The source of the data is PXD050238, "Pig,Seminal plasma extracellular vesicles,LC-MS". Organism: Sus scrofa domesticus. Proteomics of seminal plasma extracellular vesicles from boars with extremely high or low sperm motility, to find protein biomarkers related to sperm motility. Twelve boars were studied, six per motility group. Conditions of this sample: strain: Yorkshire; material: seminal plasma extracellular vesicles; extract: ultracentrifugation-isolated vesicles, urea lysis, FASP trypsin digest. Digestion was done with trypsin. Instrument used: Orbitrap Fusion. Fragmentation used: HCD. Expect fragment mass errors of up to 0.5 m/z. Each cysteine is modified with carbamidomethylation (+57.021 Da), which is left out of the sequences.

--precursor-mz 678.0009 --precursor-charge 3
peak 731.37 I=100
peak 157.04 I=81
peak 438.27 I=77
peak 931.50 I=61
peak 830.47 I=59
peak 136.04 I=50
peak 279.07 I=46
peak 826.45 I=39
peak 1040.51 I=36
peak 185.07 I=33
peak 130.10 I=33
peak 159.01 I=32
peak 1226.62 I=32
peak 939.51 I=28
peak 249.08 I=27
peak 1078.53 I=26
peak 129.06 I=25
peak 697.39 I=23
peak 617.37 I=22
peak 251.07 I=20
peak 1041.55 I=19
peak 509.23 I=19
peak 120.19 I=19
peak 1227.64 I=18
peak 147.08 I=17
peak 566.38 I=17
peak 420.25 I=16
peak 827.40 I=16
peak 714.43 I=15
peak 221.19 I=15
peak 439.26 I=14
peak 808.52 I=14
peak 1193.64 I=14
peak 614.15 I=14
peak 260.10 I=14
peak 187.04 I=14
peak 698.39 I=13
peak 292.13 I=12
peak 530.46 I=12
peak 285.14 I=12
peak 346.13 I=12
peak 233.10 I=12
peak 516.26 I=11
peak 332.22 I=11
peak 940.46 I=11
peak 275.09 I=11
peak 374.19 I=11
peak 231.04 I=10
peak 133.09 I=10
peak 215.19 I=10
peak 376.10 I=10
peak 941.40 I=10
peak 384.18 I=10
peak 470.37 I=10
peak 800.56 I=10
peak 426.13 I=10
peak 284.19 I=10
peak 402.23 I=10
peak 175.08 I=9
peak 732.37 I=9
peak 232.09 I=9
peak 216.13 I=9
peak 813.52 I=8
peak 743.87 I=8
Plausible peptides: {"ALM(+15.99)TNCVWTIEMKPGHK": "almost certain"}
Modifications: oxidation on M3
Theoretical neutral mass: 2030.9740 Da
Mass error: +3.4 ppm
Bond coverage: 13 of 16
From protein: Seminal plasma sperm motility inhibitor/spermadhesin AQN-3-like protein (SPMI, A0A4X1SFT7)
Protein's organism: Sus scrofa
Neutral mass: 2030.981 Da
Residues the ladder does not order: A1-L2, C6-V7, P14-G15
Ions assigned:
ion	m/z
y1-H2O	129.06
y1-NH3	130.10
y1	147.08
a2	157.04
W immonium	159.01
b2	185.07
y2	284.19
b3	332.22
y4-H2O	420.25
y4	438.27
y4 M+1	439.26
y8²⁺	470.37
y5	566.38
y10²⁺	614.15
y6	697.39
y6 M+1	698.39
y12²⁺	743.87
y13²⁺	800.56
y7	826.45
y7 M+1	827.40
y8	939.51
y8 M+1	940.46
y9	1040.51
y9 M+1	1041.55
y10	1226.62
y10 M+1	1227.64